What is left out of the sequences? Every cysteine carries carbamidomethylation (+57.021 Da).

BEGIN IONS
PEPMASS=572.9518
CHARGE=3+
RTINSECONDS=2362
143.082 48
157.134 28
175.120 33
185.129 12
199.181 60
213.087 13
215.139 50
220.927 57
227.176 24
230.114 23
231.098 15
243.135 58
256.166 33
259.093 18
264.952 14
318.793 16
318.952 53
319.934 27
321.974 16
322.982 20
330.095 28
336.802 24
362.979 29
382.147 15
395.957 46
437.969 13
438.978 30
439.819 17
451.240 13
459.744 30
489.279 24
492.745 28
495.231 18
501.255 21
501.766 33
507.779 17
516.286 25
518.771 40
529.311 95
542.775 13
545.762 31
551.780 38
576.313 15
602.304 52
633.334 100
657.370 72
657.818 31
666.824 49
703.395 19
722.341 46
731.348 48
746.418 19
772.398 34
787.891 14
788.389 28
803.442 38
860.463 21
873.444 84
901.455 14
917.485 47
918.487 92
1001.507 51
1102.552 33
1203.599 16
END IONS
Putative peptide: AALEETTQTDQPKER
Confidence in the match: secure
Matched intensity: 39%; Cleavages seen: 11 of 14; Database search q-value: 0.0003; Protein: RRM domain-containing protein (Tc00.1047053508689.20, Q4CUG4); Position in protein: 152-166
Peaks accounted for: 175.12 y1, 529.31 y4, 657.37 y5, 772.40 y6, 873.44 y7, 1001.51 y8, 501.26 y8²⁺, 1102.55 y9, 551.78 y9²⁺, 1203.60 y10, 602.30 y10²⁺, 666.82 y11²⁺, 731.35 y12²⁺, 787.89 y13²⁺, 143.08 b2, 256.17 b3, 492.75 y8-NH3²⁺, 542.78 y9-H2O²⁺, 657.82 y11-H2O²⁺, 722.34 y12-H2O²⁺

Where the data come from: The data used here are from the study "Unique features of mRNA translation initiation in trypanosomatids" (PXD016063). Species in the dataset: Leishmania tarentolae and Trypanosoma cruzi strain CL Brener. Proteins precipitated with ammonium acetate in methanol, trypsin digested, analysed by nanoLC-MS/MS on a Q Exactive Plus with EASY-nLC 1000. Protease: trypsin.